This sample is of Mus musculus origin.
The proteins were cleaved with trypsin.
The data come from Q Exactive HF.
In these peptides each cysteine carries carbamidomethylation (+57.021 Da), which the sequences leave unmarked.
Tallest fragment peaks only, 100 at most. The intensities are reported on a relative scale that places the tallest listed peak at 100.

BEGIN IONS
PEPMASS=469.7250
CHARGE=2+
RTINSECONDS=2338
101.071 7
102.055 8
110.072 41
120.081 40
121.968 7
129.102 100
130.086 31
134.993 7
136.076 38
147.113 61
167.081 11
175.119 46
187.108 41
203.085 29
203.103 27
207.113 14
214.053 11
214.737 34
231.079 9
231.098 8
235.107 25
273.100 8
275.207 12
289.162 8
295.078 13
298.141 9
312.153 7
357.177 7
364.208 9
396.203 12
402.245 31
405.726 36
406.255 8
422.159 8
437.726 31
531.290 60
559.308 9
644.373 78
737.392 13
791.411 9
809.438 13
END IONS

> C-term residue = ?
Residue: arginine (R).

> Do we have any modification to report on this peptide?
Yes, it bears oxidation on M1 and oxidation on M2.

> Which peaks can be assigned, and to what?
102.055,immonium E
175.119,y(1)
231.079,b(2)-CH4SO
289.162,y(2)
295.078,b(2)
357.177,int ELN
364.208,y(6)-CH4SO^2
396.203,y(6)^2
402.245,y(3)
437.726,prec-CH4SO^2
531.290,y(4)
644.373,y(5)
791.411,y(6)

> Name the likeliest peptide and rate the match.
M[Oxidation]M[Oxidation]LELNR, secure, 99%

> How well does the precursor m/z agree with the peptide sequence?
Computed m/z 469.7253, giving -0.7 ppm error.